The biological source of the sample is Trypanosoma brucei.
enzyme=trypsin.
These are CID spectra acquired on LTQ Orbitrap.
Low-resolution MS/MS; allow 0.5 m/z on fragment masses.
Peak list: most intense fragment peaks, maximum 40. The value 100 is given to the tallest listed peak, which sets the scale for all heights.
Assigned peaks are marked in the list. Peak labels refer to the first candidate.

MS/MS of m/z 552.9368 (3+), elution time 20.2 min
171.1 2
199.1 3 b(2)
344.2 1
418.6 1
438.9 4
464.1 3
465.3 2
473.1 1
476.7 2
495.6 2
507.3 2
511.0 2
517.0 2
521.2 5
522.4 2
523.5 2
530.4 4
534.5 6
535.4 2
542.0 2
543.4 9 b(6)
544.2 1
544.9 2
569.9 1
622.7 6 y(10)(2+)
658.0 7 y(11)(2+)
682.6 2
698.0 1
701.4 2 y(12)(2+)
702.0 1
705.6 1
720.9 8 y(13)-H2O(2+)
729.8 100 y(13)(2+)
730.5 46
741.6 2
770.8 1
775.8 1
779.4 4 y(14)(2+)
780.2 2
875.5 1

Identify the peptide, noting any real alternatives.
VVGSAEEM(ox)GFKTETR
Conf.: very strong, 99%